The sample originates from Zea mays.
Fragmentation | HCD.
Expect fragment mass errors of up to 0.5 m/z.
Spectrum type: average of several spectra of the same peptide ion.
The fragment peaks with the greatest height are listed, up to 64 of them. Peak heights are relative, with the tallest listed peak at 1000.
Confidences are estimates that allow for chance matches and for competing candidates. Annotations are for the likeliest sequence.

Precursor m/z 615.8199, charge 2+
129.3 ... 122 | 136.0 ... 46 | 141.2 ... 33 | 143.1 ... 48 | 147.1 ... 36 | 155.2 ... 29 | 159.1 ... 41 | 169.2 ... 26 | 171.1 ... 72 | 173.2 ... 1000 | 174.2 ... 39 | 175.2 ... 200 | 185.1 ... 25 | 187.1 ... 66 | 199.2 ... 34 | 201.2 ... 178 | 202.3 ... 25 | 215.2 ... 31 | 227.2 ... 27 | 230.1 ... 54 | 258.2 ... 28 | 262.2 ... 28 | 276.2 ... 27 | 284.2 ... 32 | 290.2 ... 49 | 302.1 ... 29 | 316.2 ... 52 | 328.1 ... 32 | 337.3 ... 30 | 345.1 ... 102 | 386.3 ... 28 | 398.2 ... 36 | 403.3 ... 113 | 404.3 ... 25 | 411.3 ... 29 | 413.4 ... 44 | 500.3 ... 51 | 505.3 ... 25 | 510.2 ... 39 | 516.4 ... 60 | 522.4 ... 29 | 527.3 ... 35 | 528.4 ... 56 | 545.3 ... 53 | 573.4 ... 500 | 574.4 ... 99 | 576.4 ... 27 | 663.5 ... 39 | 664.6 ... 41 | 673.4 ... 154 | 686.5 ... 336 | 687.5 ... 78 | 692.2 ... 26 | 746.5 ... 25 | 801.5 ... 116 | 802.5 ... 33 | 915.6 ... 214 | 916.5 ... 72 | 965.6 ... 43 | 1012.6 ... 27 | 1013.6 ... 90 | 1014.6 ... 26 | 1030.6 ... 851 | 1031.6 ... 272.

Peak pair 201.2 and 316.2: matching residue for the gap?
The observed gap, 115.0, agrees with the residue mass of aspartate (D), 115.0.

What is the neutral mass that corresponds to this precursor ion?
1229.625 Da, i.e. (m/z − 1.00728) × 2.

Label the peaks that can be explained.
173.2: a2
175.2: y1
201.2: b2
290.2: y2
316.2: b3
386.3: y3-NH3
403.3: y3
404.3: y3 iso1
413.4: b4-NH3
516.4: y4
527.3: b5-H2O
528.4: b5-NH3
545.3: b5
573.4: y5
574.4: y5 iso1
686.5: y6
687.5: y6 iso1
801.5: y7
802.5: y7 iso1
915.6: y8
916.5: y8 iso1
1012.6: y9-H2O
1013.6: y9-NH3
1014.6: y9-NH3 iso1
1030.6: y9
1031.6: y9 iso1

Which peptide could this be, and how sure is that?
TVDNDIGIIDR (prob. 0.99)